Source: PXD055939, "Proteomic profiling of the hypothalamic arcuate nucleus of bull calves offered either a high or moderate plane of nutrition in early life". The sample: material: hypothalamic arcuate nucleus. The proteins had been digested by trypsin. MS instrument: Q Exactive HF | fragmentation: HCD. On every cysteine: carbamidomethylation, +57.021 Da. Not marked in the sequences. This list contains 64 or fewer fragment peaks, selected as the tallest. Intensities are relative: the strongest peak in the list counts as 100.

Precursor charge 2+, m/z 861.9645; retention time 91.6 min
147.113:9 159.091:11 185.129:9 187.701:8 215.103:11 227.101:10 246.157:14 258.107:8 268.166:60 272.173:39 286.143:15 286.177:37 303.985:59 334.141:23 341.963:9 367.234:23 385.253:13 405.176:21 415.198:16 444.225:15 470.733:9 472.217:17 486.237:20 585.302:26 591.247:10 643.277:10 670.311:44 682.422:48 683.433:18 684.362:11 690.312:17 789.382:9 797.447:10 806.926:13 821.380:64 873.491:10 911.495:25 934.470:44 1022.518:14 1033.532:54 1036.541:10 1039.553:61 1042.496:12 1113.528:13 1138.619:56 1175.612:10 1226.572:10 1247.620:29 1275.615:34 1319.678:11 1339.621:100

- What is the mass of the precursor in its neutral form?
  It is 1721.914 Da, since (m/z − 1.00728) × 2 gives that value.

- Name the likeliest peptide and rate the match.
  VADWLVQNDPSLLPR
Probability: 0.99

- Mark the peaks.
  {"Imm-W": 159.09, "y_2": 272.17, "b_3": 286.14, "y_3": 385.25, "internal DWL": 415.20, "a_4": 444.23, "b_4": 472.22, "internal ADWL": 486.24, "b_5": 585.30, "y_6": 682.42, "b_6": 684.36, "y_7": 797.45, "y_8": 911.50, "y_9-NH3": 1022.52, "y_9": 1039.55, "y_10": 1138.62}
Likely co-fragmented peptide: ALTVPELTQQM[+15.9949]FDSK [z=2] - y_1 147.11, b_2 185.13, b_3 286.18, y_5 643.28, y_9 1113.53, y_11 1339.62